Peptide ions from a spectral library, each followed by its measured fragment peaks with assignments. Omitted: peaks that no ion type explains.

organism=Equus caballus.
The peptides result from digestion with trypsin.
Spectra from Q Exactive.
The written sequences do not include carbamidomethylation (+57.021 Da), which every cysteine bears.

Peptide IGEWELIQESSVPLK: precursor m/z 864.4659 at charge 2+
101.071 21 Q immonium
102.055 22 E immonium
129.102 35 y1-H2O
130.086 25 y1-NH3
147.113 48 y1
159.092 59 W immonium
171.113 28 b2
260.197 15 y2
300.155 28 b3
339.238 5 y3-H2O
345.140 6 internal QES
357.250 100 y3
373.151 12 internal GEW
429.216 11 internal WEL
456.318 6 y4
458.242 7 a4
486.235 7 b4
502.194 10 internal GEWE
587.281 4 a5
597.266 5 b5-H2O
615.278 17 b5
630.383 10 y6
700.365 4 a6
728.362 7 b6
759.422 8 y7
870.457 11 y8-NH3
887.481 12 y8
1000.567 15 y9
1113.656 10 y10
1242.692 7 y11
Confidence in the match: firm, 99%

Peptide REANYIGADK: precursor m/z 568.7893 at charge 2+
129.066 7 internal GA
129.102 86 y1-H2O
130.086 72 y1-NH3
136.076 58 Y immonium
147.112 100 y1
244.129 13 y2-H2O
245.113 11 y2-NH3
262.139 70 y2
333.176 19 y3
390.198 36 y4
454.203 11 b4-NH3
471.231 58 b4
606.298 52 a5
634.293 82 b5
719.383 38 a6
747.378 18 b6
776.402 12 a7
804.398 41 b7
847.442 42 a8
875.434 14 b8
990.465 40 b9
Confidence in the match: firm, 99%